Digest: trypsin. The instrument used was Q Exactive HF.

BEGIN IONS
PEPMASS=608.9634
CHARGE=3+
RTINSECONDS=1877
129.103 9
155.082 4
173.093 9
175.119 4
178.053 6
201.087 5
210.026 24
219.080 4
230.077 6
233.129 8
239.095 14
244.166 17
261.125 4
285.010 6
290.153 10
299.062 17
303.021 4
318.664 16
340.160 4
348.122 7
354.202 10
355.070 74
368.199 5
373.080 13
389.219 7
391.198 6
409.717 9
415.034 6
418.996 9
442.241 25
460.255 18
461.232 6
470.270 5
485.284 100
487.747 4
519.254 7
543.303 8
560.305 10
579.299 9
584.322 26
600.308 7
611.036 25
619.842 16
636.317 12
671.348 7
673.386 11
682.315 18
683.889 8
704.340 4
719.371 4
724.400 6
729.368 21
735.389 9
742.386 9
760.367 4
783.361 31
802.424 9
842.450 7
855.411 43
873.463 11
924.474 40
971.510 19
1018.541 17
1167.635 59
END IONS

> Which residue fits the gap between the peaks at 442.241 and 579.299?
Gap of 137.058 observed, consistent with residue mass 137.059 for histidine (H).

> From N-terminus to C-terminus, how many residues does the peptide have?
18 residues.

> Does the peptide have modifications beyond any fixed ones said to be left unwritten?
Yes, the peptide carries deamidation on N4 and carbamidomethylation on C10.

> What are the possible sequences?
RLGN(deam)HGVTSC(cam)AADPGGVR [95%]

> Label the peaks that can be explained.
y(1) 175.119
y(5) 485.284
y(6) 600.308
y(7) 671.348
y(8) 742.386
b(4) 442.241
b(5) 579.299
b(5)^2 290.153
b(6) 636.317
b(6)^2 318.664
b(7) 735.389
b(7)^2 368.199
b(8)-H2O^2 409.717

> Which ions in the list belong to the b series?
b4, b5, b6 and b7.

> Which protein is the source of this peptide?
Uncharacterized protein (CHLRE_16g685400v5, A8ISA5), residues 184 to 201.

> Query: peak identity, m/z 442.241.
m/z 442.241 is labelled b(4), which refers to the first 4 residues (RLGN), charge 1+.

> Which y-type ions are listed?
y1, y5, y6, y7 and y8.